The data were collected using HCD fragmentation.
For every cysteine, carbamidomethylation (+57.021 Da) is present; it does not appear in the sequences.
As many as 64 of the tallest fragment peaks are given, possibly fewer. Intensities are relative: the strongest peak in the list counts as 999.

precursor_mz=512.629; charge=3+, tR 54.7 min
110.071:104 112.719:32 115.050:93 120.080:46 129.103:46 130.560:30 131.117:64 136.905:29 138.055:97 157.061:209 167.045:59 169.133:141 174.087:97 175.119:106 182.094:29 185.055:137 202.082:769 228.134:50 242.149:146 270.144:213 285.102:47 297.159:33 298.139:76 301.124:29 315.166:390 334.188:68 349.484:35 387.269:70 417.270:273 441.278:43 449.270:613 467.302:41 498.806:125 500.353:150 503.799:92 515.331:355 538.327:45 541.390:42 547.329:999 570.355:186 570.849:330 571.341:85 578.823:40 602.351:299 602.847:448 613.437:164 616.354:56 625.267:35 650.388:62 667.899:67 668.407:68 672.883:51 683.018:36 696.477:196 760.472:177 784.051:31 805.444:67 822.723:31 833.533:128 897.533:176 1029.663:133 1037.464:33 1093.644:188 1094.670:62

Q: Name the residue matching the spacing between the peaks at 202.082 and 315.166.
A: With a residue mass of 113.084, leucine or isoleucine (L/I) matches the gap of 113.084.

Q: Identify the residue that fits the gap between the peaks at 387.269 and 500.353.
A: A difference of 113.084 is observed; it matches leucine or isoleucine (L/I), residue mass 113.084.

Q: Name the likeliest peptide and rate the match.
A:
1) SNLQPVHM[+15.9949]ILVLR | 99%

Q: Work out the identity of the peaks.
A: 547.329 [y9++], 202.082 [b2], 449.270 [y7++], 602.847 [y10-NH3++], 315.166 [b3], 515.331 [y9-CH4SO++], 417.270 [y7-CH4SO++], 696.477 [y6-CH4SO], 1093.644 [y9], 760.472 [y6], 897.533 [y7], 613.437 [y5], 500.353 [y4], 242.149 [internal LQ], 185.055 [b2-NH3], 833.533 [y7-CH4SO], 498.806 [y8++], 175.119 [y1], 110.071 [imm(H)], 174.087 [a2], 298.139 [b3-NH3], 387.269 [y3], 334.188 [internal PVH], 667.899 [y11++], 228.134 [internal NL], 285.102 [internal HM[+15.9949]], 297.159 [b3-H2O]

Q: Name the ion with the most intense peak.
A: It is y9++ at m/z 547.329: the last 9 residues (PVHMILVLR), charge 2+.